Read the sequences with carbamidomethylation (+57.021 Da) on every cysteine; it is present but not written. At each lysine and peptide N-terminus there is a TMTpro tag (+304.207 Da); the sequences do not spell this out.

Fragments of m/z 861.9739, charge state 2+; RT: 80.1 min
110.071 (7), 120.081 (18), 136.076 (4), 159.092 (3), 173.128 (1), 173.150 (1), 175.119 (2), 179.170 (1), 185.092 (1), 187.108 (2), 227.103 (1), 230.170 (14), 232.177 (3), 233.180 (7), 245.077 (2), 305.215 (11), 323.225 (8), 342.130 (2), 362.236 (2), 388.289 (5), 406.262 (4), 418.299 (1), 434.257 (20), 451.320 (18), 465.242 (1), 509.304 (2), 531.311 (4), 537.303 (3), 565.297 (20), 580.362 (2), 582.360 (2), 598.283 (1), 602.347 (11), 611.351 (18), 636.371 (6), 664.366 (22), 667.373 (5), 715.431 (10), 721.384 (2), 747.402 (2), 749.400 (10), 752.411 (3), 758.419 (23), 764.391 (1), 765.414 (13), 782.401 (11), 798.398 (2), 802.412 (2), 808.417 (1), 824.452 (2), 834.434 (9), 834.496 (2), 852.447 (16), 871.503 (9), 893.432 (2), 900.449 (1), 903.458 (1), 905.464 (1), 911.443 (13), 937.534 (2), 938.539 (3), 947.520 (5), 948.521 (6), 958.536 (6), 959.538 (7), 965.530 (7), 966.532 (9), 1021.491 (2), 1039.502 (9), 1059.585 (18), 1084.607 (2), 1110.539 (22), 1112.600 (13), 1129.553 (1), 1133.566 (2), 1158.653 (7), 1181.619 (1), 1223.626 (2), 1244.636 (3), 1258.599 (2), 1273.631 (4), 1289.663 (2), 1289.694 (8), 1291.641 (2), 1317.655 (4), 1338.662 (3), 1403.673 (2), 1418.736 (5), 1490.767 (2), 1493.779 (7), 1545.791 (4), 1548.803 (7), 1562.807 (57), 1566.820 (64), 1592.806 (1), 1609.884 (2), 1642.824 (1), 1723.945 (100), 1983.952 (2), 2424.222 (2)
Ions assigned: 451.32 (y1+ +K) | 611.35 (y2+ +C) | 758.42 (y3+ +F) | 871.50 (y4+ +L) | 958.54 (y5+ +S) | 1059.59 (y6+ +T) | 1158.65 (y7+ +V) | 1289.69 (y8+ +M) | 434.26 (b1+ +E) | 565.30 (b2+ +M) | 664.37 (b3+ +V) | 765.41 (b4+ +T) | 852.45 (b5+ +S) | 965.53 (b6+ +L) | 1112.60 (b7+ +F) | 747.40 (b4-H2O+) | 834.43 (b5-H2O+) | 947.52 (b6-H2O+) | 406.26 (a1+) | 537.30 (a2+) | 636.37 (a3+) | 824.45 (a5+) | 937.53 (a6+) | 1084.61 (a7+) | 120.08 (imm. F) | 305.22 (whole tag) | 959.54 (y5+ isotope)
Sequence: EMVTSLFCK (0.99)
Theoretical neutral mass: 1721.9341 Da; Share of listed intensity explained: 37%; Protein: Ryanodine receptor 2 (Ryr2, B0LPN4); Species: Rattus norvegicus; Neutral mass: 1721.933 Da; Order not fixed by the main ion series: none

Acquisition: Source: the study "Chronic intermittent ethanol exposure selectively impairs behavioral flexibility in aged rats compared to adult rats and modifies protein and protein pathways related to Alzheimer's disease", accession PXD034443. Organism: Rattus norvegicus. The sample: material: hippocampus; time: young adult (8 weeks old at start); tmt mix: ethanol gavage and water gavage rats; fraction: 18. Proteins were proteolysed with trypsin. Run on Q Exactive HF.